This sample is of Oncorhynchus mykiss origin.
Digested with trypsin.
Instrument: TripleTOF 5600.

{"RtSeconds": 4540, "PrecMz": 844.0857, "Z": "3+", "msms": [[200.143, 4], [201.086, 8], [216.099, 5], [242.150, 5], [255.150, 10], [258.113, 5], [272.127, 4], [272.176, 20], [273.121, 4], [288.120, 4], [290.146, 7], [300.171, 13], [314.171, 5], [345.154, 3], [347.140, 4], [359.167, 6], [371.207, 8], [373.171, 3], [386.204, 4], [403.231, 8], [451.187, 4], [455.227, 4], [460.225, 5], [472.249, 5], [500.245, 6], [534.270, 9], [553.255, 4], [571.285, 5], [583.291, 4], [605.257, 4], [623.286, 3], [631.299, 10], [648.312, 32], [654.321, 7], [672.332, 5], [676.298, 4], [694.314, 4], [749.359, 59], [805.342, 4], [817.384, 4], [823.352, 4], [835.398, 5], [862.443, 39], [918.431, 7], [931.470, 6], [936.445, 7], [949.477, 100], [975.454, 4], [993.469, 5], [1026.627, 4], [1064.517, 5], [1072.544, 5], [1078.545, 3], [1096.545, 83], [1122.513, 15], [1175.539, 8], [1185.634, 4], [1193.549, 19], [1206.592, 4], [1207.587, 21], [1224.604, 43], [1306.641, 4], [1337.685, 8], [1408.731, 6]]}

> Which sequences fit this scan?
  WLAEATYTGEALQFSLTNMIDR 0.98

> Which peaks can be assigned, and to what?
290.15: y2, 403.23: y3, 534.27: y4, 648.31: y5, 749.36: y6, 862.44: y7, 949.48: y8, 1096.55: y9, 1224.60: y10, 1337.69: y11, 1408.73: y12, 300.17: b2, 371.21: b3, 500.25: b4, 571.29: b5, 672.33: b6, 835.40: b7, 936.45: b8, 993.47: b9, 1122.51: b10, 1193.55: b11, 1306.64: b12, 273.12: y2-17, 386.20: y3-17, 931.47: y8-18, 1078.55: y9-18, 1206.59: y10-18, 1207.59: y10-17, 654.32: b6-18, 817.38: b7-18, 918.43: b8-18, 975.45: b9-18, 1175.54: b11-18, 272.18: a2, 201.09: int. AE, 216.10: int. TN, 242.15: int. LQ, 288.12: int. TGE, 314.17: int. LAE, 347.14: int. TNM, 373.17: int. AEAT, 460.23: int. LTNM

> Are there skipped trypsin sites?
It has none.

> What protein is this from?
Collagen, type VI, alpha 1 (A0A8K9XUV1), residues 606 to 627; the same sequence is also encoded elsewhere (other genes: 3).

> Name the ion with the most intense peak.
You are looking at y8 at m/z 949.477, which corresponds to the last 8 residues (SLTNMIDR), charge 1+.

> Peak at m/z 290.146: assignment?
m/z 290.146, ion y2, the last 2 residues (DR), charge 1+.